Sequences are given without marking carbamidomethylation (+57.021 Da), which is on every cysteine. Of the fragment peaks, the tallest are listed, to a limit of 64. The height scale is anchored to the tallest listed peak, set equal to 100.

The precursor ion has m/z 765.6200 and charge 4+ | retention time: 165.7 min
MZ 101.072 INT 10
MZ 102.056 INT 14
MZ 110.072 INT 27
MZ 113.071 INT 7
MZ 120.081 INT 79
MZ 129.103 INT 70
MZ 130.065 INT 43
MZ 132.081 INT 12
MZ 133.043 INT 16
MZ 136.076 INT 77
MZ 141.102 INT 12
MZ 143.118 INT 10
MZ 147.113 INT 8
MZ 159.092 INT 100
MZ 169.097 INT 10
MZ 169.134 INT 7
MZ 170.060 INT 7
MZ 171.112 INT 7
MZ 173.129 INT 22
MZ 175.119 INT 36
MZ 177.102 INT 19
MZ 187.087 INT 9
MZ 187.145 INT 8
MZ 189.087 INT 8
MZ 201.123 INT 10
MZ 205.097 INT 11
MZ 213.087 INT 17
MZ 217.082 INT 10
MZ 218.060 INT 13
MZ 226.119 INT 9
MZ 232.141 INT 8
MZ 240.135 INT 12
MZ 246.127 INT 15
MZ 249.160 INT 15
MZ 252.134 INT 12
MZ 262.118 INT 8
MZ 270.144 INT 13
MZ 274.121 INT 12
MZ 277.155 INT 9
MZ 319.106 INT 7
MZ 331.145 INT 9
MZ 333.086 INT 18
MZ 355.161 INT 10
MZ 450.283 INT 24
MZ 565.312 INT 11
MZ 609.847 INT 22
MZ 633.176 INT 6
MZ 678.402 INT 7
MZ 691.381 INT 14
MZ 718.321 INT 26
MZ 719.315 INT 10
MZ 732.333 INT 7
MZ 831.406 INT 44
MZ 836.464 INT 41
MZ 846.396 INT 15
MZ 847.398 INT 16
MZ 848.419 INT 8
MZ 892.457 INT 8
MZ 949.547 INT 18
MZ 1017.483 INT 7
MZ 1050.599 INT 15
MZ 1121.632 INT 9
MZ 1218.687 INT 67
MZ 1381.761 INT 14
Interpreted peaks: imm(E) = 102.056, imm(F) = 120.081, a2 = 129.103, imm(C(cam)) = 133.043, imm(Y) = 136.076, int(PA-28) = 141.102, imm(W) = 159.092, int(PA) = 169.097, int(SI-28) = 173.129, y1 = 175.119, int(SE-28) = 189.087, int(SI) = 201.123, int(SE) = 217.082, int(GC) = 218.060, int(WS-28) = 246.127, int(IY-28) = 249.160, int(PAT-18) = 252.134, int(PAT) = 270.144, int(WS) = 274.121, int(IY) = 277.155, int(CSA) = 319.106, int(GCI) = 331.145, int(DGC) = 333.086, y3 = 450.283, y4 = 565.312, y11^2 = 609.847, y5 = 678.402, y12^2 = 691.381, b7 = 718.321, b8 = 831.406, y7 = 836.464, y8 = 949.547, b9 = 1017.483, y9 = 1050.599, y10 = 1121.632, y11 = 1218.687, y12 = 1381.761
Proposed peptide: VGDKCSAIWSEDGCIYPATIASIDFKR
Certainty: very strong
Formula: C134H207N35O43S2 | Precursor mass error: -0.6 ppm | Matched intensity: 74% | Bond coverage: 13 of 26 | Source protein: Survival motor neuron protein (SMN1, Q16637) | Position in protein: 94-120 | Protein's organism: Homo sapiens | Order taken from the database: V1-A7, S10-I15, A21-S22, F25-K26

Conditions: The sample originates from Homo sapiens. Recorded for this sample: material: peripheral blood mononuclear cells; treatment: inflammatory stimulation plus dexamethasone; extract: nuclear proteins; method: Q Exactive LC-MS/MS. The peptides result from digestion with trypsin. Tandem mass spectra were obtained by HCD.